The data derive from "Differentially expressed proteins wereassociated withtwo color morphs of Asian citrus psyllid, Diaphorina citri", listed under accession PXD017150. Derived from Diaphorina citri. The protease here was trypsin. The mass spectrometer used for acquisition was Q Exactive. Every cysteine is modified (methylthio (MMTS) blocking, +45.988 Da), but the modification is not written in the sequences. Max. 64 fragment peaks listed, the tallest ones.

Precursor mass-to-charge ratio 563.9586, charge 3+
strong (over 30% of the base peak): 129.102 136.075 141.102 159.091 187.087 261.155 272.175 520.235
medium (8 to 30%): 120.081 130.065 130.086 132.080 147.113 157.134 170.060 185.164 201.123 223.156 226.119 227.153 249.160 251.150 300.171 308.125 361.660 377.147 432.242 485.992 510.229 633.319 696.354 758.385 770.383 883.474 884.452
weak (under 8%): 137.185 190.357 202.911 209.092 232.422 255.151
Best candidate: LWSGYSLLHISGDNK - near certain, 99%
Formula: C77H116N20O23
Precursor error: +1.0 ppm
Matched intensity: 52%
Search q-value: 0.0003
Protein match: Collagen alpha-5(IV) chain (LOC103516383, A0A3Q0J7C4)
Protein's organism: Diaphorina citri
Residues whose order the peaks leave open: L1-W2, S3-L8, S11-D13
Labelled peaks: 136.075 Y immonium, 272.175 a2, 159.091 W immonium, 129.102 y1-18, 261.155 y2, 520.235 y5, 770.383 y7, 147.113 y1, 251.150 LH internal, 300.171 b2, 633.319 y6, 223.156 LH-28 internal, 308.125 SGY internal, 130.086 y1-17, 201.123 SL internal